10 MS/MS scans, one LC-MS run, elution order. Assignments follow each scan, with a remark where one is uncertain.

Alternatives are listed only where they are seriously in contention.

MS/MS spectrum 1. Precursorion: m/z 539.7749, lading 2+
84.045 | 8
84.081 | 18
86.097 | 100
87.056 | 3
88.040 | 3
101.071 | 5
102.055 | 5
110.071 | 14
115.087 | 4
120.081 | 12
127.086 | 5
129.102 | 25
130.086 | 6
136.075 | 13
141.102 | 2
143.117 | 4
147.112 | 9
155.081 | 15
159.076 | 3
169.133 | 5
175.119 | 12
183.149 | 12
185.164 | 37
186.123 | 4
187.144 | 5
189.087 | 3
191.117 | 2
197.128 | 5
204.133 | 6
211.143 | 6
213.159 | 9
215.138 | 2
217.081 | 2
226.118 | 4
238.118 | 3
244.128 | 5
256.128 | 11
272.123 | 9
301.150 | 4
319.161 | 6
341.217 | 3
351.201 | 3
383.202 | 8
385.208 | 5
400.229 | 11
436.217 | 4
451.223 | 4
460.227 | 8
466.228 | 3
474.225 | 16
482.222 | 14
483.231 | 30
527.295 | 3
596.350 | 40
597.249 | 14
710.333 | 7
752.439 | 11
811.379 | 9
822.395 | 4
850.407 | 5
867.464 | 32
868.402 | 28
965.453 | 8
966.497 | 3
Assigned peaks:
* 147.112 = y1 +K
* 204.133 = y2 +G
* 319.161 = y3 +S(fo)
* 482.222 = y4 +Y
* 597.249 = y5 +D
* 710.333 = y6 +I
* 811.379 = y7 +T
* 868.402 = y8 +G
* 965.453 = y9 +P
* 483.231 = y9²⁺
* 211.143 = b2 +LP
* 129.102 = y1-H2O
* 130.086 = y1-NH3
* 186.123 = y2-H2O
* 301.150 = y3-H2O
* 474.225 = y9-H2O²⁺
* 351.201 = b4-H2O
* 183.149 = a2
* 127.086 = int PG-CO
* 155.081 = int PG
* 159.076 = int GT
* 187.144 = int TI-CO
* 197.128 = int TI-H2O
* 215.138 = int TI
* 238.118 = int PGT-H2O
* 256.128 = int PGT
* 84.081 = immonium K-NH3
* 86.097 = immonium L/I
* 88.040 = immonium D
* 136.075 = immonium Y
ID: LPGTIDYS(fo)GK, probability 0.90

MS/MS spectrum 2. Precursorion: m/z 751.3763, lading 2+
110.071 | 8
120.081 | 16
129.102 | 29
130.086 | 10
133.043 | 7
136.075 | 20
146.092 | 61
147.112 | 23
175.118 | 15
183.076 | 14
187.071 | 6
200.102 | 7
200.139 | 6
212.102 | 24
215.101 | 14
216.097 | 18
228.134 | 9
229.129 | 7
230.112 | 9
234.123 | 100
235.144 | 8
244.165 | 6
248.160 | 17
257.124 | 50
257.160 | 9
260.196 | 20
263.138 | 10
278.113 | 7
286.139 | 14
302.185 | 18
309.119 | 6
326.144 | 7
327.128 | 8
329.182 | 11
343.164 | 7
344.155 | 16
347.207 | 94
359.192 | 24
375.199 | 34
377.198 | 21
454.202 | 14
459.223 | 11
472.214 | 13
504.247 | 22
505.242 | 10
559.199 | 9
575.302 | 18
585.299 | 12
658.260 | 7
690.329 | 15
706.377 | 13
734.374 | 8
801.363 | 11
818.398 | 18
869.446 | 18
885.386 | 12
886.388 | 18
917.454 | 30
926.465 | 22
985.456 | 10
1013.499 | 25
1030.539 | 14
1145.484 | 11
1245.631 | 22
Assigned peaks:
* 147.112 = y1 +K
* 260.196 = y2 +I
* 575.302 = y5 +AED
* 690.329 = y6 +D
* 917.454 = y8 +VQ
* 1030.539 = y9 +I
* 1245.631 = y11 +SQ
* 257.124 = b2 +(cam)-AQ
* 344.155 = b3 +S
* 472.214 = b4 +Q
* 585.299 = b5 +I
* 129.102 = y1-H2O
* 130.086 = y1-NH3
* 801.363 = y7-NH3
* 326.144 = b3-H2O
* 327.128 = b3-NH3
* 454.202 = b4-H2O
* 229.129 = a2
* 329.182 = int SQI
ID: (cam)-AQSQIVQDAEDIK, probability 0.75

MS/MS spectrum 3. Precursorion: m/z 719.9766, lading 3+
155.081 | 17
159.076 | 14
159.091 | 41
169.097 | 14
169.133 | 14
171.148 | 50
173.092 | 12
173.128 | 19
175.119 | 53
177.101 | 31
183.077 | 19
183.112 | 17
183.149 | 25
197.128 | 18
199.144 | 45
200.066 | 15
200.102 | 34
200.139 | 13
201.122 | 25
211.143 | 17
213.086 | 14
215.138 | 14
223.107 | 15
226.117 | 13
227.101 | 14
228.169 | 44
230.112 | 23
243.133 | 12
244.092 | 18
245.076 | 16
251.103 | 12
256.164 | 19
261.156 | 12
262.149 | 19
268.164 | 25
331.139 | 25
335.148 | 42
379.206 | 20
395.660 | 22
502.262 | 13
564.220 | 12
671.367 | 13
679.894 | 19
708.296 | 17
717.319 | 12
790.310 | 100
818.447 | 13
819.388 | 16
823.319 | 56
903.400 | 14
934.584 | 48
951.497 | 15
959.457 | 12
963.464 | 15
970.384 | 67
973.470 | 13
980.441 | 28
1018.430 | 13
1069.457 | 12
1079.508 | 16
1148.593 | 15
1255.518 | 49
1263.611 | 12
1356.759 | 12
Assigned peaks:
* 175.119 = y1 +R
* 335.148 = y2 +C(cam)
* 564.220 = y4 +ND
* 790.310 = y6 +PE
* 395.660 = y6²⁺
* 903.400 = y7 +L
* 1018.430 = y8 +D
* 708.296 = b5
* 823.319 = b6 +D
* 970.384 = b7 +F
* 1069.457 = b8 +V
* 1255.518 = b10 +AD
ID: D(cam)RTYDDFVADLPENDC(cam)R, probability 0.30; else DRTYD(cam)DFVADLPENDC(cam)R, probability 0.25; else (cam)-DRTYDDFVADLPENDC(cam)R, probability 0.10

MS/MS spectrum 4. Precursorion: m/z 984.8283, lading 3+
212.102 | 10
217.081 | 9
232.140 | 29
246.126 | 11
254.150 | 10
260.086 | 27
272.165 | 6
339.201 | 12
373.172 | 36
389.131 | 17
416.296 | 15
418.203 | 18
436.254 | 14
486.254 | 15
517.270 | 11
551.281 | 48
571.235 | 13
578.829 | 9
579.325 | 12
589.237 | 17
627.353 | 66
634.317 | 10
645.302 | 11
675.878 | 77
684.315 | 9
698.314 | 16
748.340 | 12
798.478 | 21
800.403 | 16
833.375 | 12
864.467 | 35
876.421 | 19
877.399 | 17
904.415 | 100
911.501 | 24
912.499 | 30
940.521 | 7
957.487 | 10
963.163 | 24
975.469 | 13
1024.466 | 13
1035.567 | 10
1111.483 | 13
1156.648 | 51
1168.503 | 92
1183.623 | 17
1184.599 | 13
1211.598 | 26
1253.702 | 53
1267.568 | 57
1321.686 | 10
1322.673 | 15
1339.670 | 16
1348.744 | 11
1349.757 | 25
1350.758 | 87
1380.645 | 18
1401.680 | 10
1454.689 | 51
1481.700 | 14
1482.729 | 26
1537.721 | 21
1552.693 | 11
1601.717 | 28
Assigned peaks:
* 416.296 = y3 +LKR
* 798.478 = y7
* 1156.648 = y11
* 578.829 = y11²⁺
* 1253.702 = y12 +P
* 627.353 = y12²⁺
* 1350.758 = y13 +P
* 675.878 = y13²⁺
* 1211.598 = b23²⁺
* 1322.673 = b12-H2O
* 212.102 = int PGG
* 339.201 = int PIQ
* 436.254 = int PPIQ
* 551.281 = int PPIQD
* 698.314 = int PPIQDM(ox)
ID: (carb)-SFRPDTSAPPIQDM(ox)PPPGGFPAVDLKR, probability 0.25

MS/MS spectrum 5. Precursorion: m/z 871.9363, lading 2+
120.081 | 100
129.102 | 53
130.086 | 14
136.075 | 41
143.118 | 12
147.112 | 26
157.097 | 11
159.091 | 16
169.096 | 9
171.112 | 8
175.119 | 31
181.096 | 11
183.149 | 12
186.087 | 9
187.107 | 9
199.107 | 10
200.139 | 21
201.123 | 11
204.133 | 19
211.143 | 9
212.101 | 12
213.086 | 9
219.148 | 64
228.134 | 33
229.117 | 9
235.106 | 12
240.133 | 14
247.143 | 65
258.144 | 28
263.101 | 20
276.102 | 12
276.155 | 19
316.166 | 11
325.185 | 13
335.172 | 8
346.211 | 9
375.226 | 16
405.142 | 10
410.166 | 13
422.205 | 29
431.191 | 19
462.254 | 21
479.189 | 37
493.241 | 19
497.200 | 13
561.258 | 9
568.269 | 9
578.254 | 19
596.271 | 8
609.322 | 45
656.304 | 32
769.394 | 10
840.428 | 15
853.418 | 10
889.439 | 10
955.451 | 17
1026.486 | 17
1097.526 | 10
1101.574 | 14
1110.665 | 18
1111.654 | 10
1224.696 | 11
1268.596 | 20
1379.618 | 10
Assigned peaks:
* 147.112 = y1 +K
* 204.133 = y2 +G
* 335.172 = y3 +M
* 422.205 = y4 +S
* 493.241 = y5 +A
* 656.304 = y6 +Y
* 769.394 = y7 +I
* 840.428 = y8 +A
* 955.451 = y9 +D
* 1026.486 = y10 +A
* 1097.526 = y11 +A
* 1268.596 = y13 +GN
* 247.143 = b2 +FV
* 346.211 = b3 +V
* 129.102 = y1-H2O
* 130.086 = y1-NH3
* 187.107 = y2-NH3
* 1379.618 = y14-NH3
* 219.148 = a2
* 186.087 = int QG
* 200.139 = int VQ-CO
* 228.134 = int VQ
* 235.106 = int YA
* 276.102 = int SMG
* 120.081 = immonium F
* 136.075 = immonium Y
ID: FVVQGNAADAIYASMGK selected as M+1, probability 0.99

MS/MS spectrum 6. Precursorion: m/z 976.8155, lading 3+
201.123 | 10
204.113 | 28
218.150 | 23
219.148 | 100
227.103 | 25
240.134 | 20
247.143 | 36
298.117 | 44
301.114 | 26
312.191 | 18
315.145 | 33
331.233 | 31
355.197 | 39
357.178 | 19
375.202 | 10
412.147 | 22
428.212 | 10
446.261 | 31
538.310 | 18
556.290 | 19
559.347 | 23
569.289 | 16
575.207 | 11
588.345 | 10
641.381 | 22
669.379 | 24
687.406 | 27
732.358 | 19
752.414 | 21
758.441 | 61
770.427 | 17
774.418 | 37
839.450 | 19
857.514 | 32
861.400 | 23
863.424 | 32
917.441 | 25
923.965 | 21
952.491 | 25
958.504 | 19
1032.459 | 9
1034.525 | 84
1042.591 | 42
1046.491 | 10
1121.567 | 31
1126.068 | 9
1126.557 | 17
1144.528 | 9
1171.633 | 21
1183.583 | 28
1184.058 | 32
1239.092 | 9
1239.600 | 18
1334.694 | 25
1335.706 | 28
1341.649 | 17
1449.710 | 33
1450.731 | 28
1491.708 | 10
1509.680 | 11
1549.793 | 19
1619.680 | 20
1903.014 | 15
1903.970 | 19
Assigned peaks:
* 218.150 = y2 +AK
* 331.233 = y3 +L
* 446.261 = y4 +D
* 559.347 = y5 +I
* 687.406 = y6 +Q
* 758.441 = y7 +A
* 857.514 = y8 +V
* 1042.591 = y10 +GQ
* 1171.633 = y11 +E
* 1334.694 = y12 +Y
* 1449.710 = y13 +D
* 1126.068 = y20²⁺
* 1183.583 = y21²⁺ +N(deam)
* 247.143 = b2 +FV
* 861.400 = b7
* 201.123 = y2-NH3
* 1239.092 = y22-NH3²⁺
* 219.148 = a2
* 301.114 = int QN(deam)G
* 355.197 = int PEK
* 357.178 = int QID
* 428.212 = int AQID
* 732.358 = int PEKVDY
* 1239.600 = y22-NH3²⁺ isotope
* 1335.706 = y12 isotope
ID: FVWQN(deam)GQYPEKVDYEGQVAQIDLAK selected as M+2, probability 0.85

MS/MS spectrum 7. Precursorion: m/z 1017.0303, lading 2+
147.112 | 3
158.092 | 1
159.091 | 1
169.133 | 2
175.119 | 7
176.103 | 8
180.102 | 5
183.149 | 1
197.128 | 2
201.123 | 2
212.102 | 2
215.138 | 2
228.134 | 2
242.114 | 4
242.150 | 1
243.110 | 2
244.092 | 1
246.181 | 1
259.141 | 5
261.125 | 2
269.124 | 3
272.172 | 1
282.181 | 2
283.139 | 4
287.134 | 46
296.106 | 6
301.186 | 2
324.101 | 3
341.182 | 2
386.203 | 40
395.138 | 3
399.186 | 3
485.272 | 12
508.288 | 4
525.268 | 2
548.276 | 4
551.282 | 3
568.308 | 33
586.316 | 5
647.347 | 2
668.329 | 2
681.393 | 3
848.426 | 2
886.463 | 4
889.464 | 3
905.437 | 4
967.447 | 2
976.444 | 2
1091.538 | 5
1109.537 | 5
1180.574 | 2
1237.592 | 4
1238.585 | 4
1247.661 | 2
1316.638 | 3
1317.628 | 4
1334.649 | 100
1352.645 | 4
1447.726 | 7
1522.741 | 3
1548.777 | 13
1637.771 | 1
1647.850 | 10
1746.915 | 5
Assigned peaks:
* 175.119 = y1 +R
* 508.288 = y4 +GYL
* 848.426 = y8
* 1109.537 = y11 +GFG
* 1180.574 = y12 +A
* 1237.592 = y13 +G
* 1334.649 = y14 +P
* 1447.726 = y15 +I
* 1548.777 = y16 +T
* 1647.850 = y17 +V
* 1746.915 = y18 +V
* 287.134 = b2 +(cam)-TQ
* 386.203 = b3 +V
* 485.272 = b4 +V
* 586.316 = b5 +T
* 158.092 = y1-NH3
* 1316.638 = y14-H2O
* 1317.628 = y14-NH3
* 269.124 = b2-H2O
* 568.308 = b5-H2O
* 681.393 = b6-H2O
* 259.141 = a2
* 197.128 = int TI-H2O
* 201.123 = int VT
* 212.102 = int GPG
* 215.138 = int TI
* 228.134 = int QV
* 244.092 = int GGE
* 283.139 = int PGAG
* 1238.585 = y13 isotope
ID: (cam)-TQVVTIPGAGFGPGGEGYLR, probability 0.70

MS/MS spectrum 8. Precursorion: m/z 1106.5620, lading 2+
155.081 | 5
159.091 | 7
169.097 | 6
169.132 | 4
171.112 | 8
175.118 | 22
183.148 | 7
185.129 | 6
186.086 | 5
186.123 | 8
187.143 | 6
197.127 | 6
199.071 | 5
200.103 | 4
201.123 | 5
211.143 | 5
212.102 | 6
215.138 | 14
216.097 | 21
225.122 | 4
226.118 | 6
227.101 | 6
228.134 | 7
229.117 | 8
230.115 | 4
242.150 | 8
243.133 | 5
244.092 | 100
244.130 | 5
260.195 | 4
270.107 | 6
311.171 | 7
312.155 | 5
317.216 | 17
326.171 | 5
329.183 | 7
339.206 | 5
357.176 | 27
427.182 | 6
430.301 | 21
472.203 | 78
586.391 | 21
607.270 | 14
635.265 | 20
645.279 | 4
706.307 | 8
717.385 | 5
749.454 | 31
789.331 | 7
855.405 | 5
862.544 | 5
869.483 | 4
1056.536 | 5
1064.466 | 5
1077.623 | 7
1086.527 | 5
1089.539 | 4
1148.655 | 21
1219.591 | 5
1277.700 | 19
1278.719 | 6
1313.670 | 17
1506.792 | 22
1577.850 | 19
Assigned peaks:
* 260.195 = y2 +IK
* 317.216 = y3 +G
* 430.301 = y4 +L
* 586.391 = y6 +GV
* 749.454 = y7 +Y
* 862.544 = y8 +I
* 1077.623 = y10 +NT
* 1148.655 = y11 +A
* 1277.700 = y12 +E
* 1506.792 = y14 +TQ
* 1577.850 = y15 +A
* 244.092 = b2 +(cam)-AD
* 357.176 = b3 +I
* 472.203 = b4 +D
* 635.265 = b5 +Y
* 706.307 = b6 +A
* 1064.466 = b9 +TQE
* 789.331 = b7-H2O
* 216.097 = a2
* 329.183 = a3
* 607.270 = a5
* 171.112 = int LG
* 186.086 = int AN
* 187.143 = int TI-CO
* 197.127 = int TI-H2O
* 201.123 = int DI-CO
* 212.102 = int TQ-H2O
* 215.138 = int TI
* 229.117 = int DI
* 230.115 = int TQ
ID: (cam)-ADIDYATQEANTIYGVLGIK, probability 0.70

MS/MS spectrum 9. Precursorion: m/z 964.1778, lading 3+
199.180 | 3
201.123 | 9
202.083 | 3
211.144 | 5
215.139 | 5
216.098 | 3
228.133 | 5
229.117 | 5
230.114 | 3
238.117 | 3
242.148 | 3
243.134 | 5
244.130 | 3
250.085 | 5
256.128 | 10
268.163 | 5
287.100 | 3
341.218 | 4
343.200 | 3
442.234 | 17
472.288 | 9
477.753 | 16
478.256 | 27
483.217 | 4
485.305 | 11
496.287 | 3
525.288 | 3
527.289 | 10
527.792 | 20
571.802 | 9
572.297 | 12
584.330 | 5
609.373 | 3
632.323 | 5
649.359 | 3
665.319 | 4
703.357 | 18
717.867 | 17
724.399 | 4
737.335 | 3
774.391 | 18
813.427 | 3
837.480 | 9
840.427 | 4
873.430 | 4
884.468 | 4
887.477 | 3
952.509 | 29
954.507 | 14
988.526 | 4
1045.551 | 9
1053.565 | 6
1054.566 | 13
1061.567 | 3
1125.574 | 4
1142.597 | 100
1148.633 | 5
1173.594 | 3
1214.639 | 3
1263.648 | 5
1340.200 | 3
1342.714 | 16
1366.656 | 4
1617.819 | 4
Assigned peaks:
* 472.288 = y4
* 632.323 = y5 +C(cam)
* 703.357 = y6 +A
* 774.391 = y7 +A
* 887.477 = y8 +L
* 988.526 = y9 +T
* 1045.551 = y10 +G
* 1142.597 = y11 +P
* 571.802 = y11²⁺
* 1342.714 = y13 +SI
* 1340.200 = y25²⁺
* 211.144 = b2 +LP
* 609.373 = b5 +LWV
* 724.399 = b6 +D
* 837.480 = b7 +L
* 952.509 = b8 +D
* 1148.633 = b10 +PV
* 1263.648 = b11 +D
* 228.133 = y4-NH3²⁺
* 1125.574 = y11-NH3
* 1617.819 = b15-NH3
* 201.123 = int IS
* 215.139 = int TL
* 229.117 = int DL
* 238.117 = int PGT-H2O
* 256.128 = int PGT
* 268.163 = int IPG
* 287.100 = int DNG
* 343.200 = int GTLA
* 483.217 = int PVDNG
ID: LPLWVDLDPVDNGISIPGTLAAC(cam)PVTR selected as M+1, probability 0.95

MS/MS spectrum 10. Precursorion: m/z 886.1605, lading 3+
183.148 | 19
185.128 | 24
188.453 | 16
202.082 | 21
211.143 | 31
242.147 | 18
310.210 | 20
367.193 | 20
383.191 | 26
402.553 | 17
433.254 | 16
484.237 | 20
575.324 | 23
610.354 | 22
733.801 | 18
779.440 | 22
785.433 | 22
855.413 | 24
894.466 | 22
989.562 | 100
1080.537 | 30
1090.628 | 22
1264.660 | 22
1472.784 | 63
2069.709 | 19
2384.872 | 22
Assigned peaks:
* 367.193 = y3 +YGK
* 779.440 = y6 +LE(cam)I
* 989.562 = y8 +PL
* 1090.628 = y9 +T
* 1472.784 = y13
* 185.128 = b2 +LA
* 242.147 = b3 +G
* 575.324 = b6 +YGL
* 183.148 = int LP-CO
* 202.082 = int SN
* 211.143 = int LP
* 310.210 = int PLV
* 383.191 = int PDGL
* 484.237 = int PDGLT
* 610.354 = int PLVSNV
ID: LAGYGLPLVSNVPDGLTPLLE(cam)IYGK, probability 0.35

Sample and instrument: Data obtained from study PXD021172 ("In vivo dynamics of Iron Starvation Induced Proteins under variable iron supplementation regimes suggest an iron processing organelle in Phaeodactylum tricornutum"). Sample source (organism): Phaeodactylum tricornutum. Experimental condition: material: cells. Enzyme used for proteolysis: trypsin. Measured on Q Exactive Plus.